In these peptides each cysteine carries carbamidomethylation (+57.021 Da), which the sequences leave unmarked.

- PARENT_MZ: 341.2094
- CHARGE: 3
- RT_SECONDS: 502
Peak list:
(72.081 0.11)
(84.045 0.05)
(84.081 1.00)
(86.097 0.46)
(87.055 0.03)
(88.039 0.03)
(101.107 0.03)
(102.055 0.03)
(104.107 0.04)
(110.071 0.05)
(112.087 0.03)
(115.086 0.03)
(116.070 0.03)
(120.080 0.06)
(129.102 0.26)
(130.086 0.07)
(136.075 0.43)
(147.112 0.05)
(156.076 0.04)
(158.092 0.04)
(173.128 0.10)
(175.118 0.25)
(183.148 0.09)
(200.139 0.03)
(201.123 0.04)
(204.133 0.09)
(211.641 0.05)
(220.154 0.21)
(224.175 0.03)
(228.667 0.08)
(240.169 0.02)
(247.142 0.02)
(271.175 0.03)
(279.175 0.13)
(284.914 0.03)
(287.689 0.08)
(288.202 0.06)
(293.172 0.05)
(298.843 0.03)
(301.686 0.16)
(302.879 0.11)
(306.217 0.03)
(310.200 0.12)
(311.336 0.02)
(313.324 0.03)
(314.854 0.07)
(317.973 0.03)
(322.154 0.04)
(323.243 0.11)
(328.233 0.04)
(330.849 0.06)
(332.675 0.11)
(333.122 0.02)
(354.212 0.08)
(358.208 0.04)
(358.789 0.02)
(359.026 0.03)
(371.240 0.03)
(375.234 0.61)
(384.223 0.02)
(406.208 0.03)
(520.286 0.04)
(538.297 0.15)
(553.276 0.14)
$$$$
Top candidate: KKNIYSIR (almost certain, 99%)
Modified residues: none; Calculated monoisotopic mass: 1020.6080 Da; Precursor mass error: -1.6 ppm; Backbone bonds with an ion: 6 of 7; Residues the ladder does not order: none
Fragment ions: Imm-K-NH3 at 84.081, Imm-L/I at 86.097, Imm-N at 87.055, a1 at 101.107, Imm-R-NH3 at 112.087, b2^2+ at 129.102, Imm-Y at 136.075, y1-NH3 at 158.092, y1 at 175.118, b2-NH3 at 240.169, y2-NH3 at 271.175, y2 at 288.202, b3-NH3 at 354.212, y3-NH3 at 358.208, b3 at 371.240, y3 at 375.234, y4-H2O at 520.286, y4 at 538.297

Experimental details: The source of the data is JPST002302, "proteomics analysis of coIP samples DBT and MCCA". Origin (species): Mus musculus. Recorded for this sample: genotype: wild type; treatment: IgG control pull-down. Proteolysis was carried out with trypsin. For these measurements the instrument was Q Exactive and fragmentation was done by HCD.